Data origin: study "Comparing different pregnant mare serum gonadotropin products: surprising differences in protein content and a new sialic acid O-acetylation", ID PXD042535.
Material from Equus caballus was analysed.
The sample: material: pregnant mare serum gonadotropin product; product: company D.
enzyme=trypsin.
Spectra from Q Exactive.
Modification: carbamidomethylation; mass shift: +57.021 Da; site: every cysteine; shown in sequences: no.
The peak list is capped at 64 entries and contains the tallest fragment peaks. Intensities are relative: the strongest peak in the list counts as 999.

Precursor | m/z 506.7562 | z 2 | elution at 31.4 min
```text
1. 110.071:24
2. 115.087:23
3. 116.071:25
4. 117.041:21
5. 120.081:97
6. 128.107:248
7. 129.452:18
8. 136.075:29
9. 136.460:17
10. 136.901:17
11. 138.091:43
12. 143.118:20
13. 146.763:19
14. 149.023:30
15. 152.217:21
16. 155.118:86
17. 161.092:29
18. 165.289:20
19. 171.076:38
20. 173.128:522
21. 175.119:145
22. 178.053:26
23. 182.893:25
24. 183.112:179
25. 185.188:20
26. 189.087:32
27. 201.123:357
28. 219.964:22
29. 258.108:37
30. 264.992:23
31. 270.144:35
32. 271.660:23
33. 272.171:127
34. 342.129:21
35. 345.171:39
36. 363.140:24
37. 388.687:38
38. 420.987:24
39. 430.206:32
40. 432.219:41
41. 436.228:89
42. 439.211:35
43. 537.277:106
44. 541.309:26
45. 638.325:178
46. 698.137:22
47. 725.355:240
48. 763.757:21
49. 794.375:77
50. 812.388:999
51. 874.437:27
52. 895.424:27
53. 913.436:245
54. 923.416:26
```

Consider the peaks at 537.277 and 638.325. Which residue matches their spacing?
With a residue mass of 101.048, threonine (T) matches the gap of 101.048.

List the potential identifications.
VTSSTTFNR (confidence 99%)

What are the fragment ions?
mz,ion
175.119,y1+
436.228,y3+
537.277,y4+
638.325,y5+
725.355,y6+
812.388,y7+
913.436,y8+
201.123,b2+
794.375,y7-H2O+
895.424,y8-H2O+
183.112,b2-H2O+
270.144,b3-H2O+
173.128,a2+
161.092,int TS-CO
171.076,int TS-H2O
189.087,int TS
120.081,imm F

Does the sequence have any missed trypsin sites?
No, none.

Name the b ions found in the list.
b2.